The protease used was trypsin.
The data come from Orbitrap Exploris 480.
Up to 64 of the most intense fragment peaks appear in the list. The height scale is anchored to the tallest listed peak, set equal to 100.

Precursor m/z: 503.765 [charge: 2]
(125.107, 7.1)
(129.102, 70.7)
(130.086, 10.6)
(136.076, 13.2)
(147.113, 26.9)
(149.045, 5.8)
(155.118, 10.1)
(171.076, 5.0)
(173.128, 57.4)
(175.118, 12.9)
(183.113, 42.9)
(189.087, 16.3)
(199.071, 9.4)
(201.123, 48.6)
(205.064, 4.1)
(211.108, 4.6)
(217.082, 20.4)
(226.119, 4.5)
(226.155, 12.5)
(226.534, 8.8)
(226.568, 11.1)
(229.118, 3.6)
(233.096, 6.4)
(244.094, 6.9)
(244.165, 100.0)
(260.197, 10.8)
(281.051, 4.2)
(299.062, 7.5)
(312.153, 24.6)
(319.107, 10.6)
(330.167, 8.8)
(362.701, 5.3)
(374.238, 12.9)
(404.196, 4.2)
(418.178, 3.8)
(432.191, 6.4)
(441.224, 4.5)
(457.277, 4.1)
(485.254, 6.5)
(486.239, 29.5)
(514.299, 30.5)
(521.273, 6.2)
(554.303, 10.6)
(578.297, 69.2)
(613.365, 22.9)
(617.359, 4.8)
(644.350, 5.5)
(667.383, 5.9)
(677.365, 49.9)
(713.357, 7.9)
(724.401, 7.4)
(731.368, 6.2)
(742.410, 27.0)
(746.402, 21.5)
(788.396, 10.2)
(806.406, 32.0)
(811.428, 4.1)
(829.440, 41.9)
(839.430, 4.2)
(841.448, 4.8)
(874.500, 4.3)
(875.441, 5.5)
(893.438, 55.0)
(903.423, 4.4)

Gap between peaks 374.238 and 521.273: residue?
Observed difference: 147.035. Matching residue: methionine (M) with oxidation. Residue mass: 147.035.

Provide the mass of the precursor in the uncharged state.
From (m/z − 1.00728) × 2 we get 1005.515 Da.

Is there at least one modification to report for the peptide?
Yes, this peptide carries oxidation on M6.

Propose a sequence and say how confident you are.
LSEVGM(ox)NLK
Match probability: 99%
Other contenders: none found

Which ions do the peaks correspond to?
ion	m/z
y(1)-H2O	129.10
y(5)	578.30
a(2)	173.13
y(8)	893.44
y(6)	677.37
b(2)	201.12
b(2)-H2O	183.11
y(8)-CH4SO	829.44
y(7)	806.41
y(5)-CH4SO	514.30
y(7)-CH4SO	742.41
y(1)	147.11
b(3)-H2O	312.15
y(6)-CH4SO	613.37
int(SE)	217.08
int(SE-CO)	189.09
y(3)	374.24
y(2)	260.20
int(GM(ox)N)	319.11
y(1)-NH3	130.09
y(7)-H2O	788.40
int(SE-H2O)	199.07
b(3)	330.17
int(GM(ox)NL)	432.19
y(4)	521.27
int(EV-H2O)	211.11
int(GM(ox))	205.06
y(4)-CH4SO	457.28
int(VGM(ox)N)	418.18
int(EV)	229.12

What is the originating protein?
Transcriptional regulator with HTH domain and aminotransferase domain (Ferpe_0343, H9UAE1), residues 7 to 15.